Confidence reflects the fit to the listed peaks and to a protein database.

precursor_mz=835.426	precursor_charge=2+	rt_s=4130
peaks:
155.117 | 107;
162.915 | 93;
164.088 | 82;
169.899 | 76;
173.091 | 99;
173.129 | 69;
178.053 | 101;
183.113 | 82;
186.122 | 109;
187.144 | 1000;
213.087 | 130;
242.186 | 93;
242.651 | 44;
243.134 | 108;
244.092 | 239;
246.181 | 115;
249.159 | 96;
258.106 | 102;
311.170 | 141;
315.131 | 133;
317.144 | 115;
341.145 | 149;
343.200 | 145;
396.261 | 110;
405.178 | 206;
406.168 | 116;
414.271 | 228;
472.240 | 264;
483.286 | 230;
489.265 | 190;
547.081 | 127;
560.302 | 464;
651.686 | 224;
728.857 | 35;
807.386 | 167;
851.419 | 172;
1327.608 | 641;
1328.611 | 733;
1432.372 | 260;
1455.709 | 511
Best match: TLKAEFEQYAENVK
Estimated confidence: very high, 99%
Intensity explained: 66%; Cleavages seen: 7 of 13; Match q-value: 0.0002; Observed mass: 1668.837 Da
Explained peaks:
a2 187.14
internal LK 242.19
internal EN 244.09
y2 246.18
internal EQ 258.11
internal AEN 315.13
y3-NH3 343.20
b4-H2O 396.26
internal FEQ 405.18
b4 414.27
y4-NH3 472.24
y4 489.27
y5 560.30
y7 851.42
y11 1327.61
y11 13C 1328.61
y12 1455.71

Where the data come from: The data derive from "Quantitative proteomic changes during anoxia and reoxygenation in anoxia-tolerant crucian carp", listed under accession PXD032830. Recorded for this sample: organism: Carassius carassius. Protease used: trypsin. Instrument | Q Exactive.